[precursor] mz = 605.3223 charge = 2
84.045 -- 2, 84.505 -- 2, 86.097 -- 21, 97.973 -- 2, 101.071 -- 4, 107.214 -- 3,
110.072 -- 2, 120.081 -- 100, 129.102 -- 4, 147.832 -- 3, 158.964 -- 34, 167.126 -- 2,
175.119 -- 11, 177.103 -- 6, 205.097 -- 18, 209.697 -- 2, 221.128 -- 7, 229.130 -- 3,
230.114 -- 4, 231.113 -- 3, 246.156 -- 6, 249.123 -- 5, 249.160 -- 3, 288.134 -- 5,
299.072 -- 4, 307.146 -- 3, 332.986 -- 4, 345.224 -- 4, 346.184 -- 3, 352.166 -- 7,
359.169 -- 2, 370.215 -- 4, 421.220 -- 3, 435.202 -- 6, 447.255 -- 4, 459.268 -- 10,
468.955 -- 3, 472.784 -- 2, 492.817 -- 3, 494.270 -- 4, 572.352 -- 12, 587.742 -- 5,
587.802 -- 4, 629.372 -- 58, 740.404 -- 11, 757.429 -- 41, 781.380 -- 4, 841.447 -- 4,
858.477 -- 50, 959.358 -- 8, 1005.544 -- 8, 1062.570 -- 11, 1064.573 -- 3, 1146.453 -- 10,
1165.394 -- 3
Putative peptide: FGFTQGLNVAR
Probability correct: 99%
Mods: none
Molecular formula: C55H84N16O15
Bond coverage: 10 of 10
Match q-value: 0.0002
Protein's organism: Nitrososphaera viennensis
Peak identities: Imm-F 120.081; y6 629.372; y8 858.477; y7 757.429; Imm-L/I 86.097; b2 205.097; y5 572.352; y1 175.119; y10 1062.570; y7-NH3 740.404; y4 459.268; y9 1005.544; b3 352.166; internal-FT-CO 221.128; y2 246.156; a2 177.103; b4-H2O 435.202; internal-FT 249.123; internal-TQ 230.114; y3 345.224; y8-NH3 841.447; y9-H2O++ 494.270; Imm-Q 101.071; internal-FT-H2O 231.113; y2-NH3 229.130; Imm-Q-NH3 84.045

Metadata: The origin of the sample is Nitrososphaera viennensis EN76. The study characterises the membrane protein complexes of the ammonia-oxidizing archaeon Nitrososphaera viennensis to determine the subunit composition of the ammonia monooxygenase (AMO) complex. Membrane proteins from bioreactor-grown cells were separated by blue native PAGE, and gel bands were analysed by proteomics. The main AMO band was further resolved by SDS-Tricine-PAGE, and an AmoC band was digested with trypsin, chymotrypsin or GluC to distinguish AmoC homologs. Membrane fractions were isolated by ultracentrifugation, solubilised with DDM and separated by 3-12% BN-PAGE or 15% SDS-Tricine-PAGE. Gel bands were reduced, alkylated and digested with trypsin, chymotrypsin or GluC, then desalted on C18 StageTips. Analysis by nanoLC-MS/MS on a Q Exactive HF-X with HCD. Experimental condition: strain: EN76; material: membrane fraction; medium: freshwater medium with ammonium chloride and pyruvate; setting: continuous bioreactor culture; extract: n-dodecyl-beta-D-maltoside solubilised membrane proteins, gel bands. enzyme=trypsin. Fragment peaks have been charge-reduced to 1+ wherever their charge could be determined.